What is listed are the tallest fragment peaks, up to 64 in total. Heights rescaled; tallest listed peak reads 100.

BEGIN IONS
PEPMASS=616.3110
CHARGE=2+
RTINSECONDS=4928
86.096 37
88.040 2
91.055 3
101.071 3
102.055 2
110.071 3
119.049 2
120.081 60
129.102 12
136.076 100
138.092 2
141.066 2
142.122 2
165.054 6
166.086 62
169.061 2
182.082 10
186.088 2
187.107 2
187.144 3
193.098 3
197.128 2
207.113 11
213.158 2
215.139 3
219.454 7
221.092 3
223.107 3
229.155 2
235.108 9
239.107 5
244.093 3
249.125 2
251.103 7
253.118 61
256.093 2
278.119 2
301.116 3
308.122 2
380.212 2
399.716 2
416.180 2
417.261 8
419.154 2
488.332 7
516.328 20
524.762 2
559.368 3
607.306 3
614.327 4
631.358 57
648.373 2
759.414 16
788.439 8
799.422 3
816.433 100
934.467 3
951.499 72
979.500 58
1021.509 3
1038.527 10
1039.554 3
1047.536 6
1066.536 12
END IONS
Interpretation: RFLVDQGYSF
Est. probability: 0.99
Calculated monoisotopic mass: 1230.6033 Da
Precursor mass error: +3.3 ppm
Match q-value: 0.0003
Residues the ladder does not order: R1-L3
Identified fragments:
y1 166.086
y2 253.118
y3 416.180
b3 417.261
b4 516.328
b5 631.358
b6 759.414
b6²⁺ 380.212
b7 816.433
b8 979.500
b9 1066.536
y2-H2O 235.108
b5-NH3 614.327
b7-H2O²⁺ 399.716
b9-H2O²⁺ 524.762
a4 488.332
a7 788.439
a8 951.499
precursor-H2O²⁺ 607.306
int(QG) 186.088
int(GY-CO) 193.098
int(LV) 213.158
int(GY) 221.092
int(YS-CO) 223.107
int(DQ) 244.093
int(YS) 251.103
int(DQG) 301.116
int(GYS) 308.122
imm. L/I 86.096
imm. D 88.040
imm. Q 101.071
imm. F 120.081
imm. Y 136.076

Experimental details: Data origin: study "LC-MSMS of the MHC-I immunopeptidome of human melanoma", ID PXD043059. The biological material was derived from Homo sapiens. Conditions of this sample: extract: MHC class I immunoprecipitated peptides. Digestion protocol: none (no protease). Run on orbitrap.